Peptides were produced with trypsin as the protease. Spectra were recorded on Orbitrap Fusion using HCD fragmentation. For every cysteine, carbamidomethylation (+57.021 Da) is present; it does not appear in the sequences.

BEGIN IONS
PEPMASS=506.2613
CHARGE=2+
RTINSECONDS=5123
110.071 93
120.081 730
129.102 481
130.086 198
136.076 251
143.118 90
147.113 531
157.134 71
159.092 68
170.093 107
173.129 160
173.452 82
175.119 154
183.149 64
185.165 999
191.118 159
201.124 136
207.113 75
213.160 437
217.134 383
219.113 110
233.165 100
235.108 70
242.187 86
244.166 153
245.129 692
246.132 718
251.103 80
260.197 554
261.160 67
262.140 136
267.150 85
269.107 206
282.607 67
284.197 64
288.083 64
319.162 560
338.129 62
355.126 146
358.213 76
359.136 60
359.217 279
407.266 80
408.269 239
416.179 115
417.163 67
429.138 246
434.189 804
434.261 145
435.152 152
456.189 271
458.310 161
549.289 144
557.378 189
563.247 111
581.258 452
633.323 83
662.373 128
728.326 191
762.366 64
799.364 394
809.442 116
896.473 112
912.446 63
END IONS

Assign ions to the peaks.
147.113 = y1 +K, 262.140 = y2 +D, 319.162 = y3 +G, 434.189 = y4 +N[Deamidated], 581.258 = y5 +F, 728.326 = y6 +F, 799.364 = y7 +A, 912.446 = y8 +L, 213.160 = b2 +VL, 284.197 = b3 +A, 129.102 = y1-H2O, 130.086 = y1-NH3, 416.179 = y4-H2O, 417.163 = y4-NH3, 563.247 = y5-H2O, 185.165 = a2, 191.118 = AF-CO internal, 219.113 = AF internal, 288.083 = N[Deamidated]GD internal, 435.152 = FN[Deamidated]GD internal, 120.081 = immonium F

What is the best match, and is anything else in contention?
VLAFFN[Deamidated]GDK
Confidence: 99%

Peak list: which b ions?
b2 and b3.

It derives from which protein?
Uncharacterized protein (HMPREF0397_0366, D5RAY1), residues 112 to 120.